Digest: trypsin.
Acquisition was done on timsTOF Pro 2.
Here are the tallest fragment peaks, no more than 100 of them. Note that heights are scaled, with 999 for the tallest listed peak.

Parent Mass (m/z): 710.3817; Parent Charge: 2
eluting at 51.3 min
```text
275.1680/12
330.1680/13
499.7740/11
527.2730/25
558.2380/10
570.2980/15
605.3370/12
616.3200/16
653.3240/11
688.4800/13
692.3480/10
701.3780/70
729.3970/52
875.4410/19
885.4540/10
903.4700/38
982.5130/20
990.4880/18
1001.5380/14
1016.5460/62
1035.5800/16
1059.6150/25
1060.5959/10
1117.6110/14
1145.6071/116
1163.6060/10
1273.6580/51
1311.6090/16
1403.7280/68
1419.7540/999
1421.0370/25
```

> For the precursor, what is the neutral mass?
1418.749 Da; that is (m/z − 1.00728) times 2.

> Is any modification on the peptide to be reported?
Nope.

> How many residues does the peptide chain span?
It contains 12 residues.

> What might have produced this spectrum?
SSWRVISSIEQK, near certain

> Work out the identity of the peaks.
ion	m/z
y2	275.17
internal SIE	330.17
b9-H2O(2+)	499.77
b5	616.32
parent-H2O(2+)	701.38
b6	729.40
b8-H2O	885.45
b8	903.47
b9	1016.55
y9	1059.62
b10	1145.61
b11	1273.66
parent	1419.75

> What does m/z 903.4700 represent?
The signal at m/z 903.4700 is annotated b8: the first 8 residues (SSWRVISS), charge 1+.

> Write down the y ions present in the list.
y2 and y9.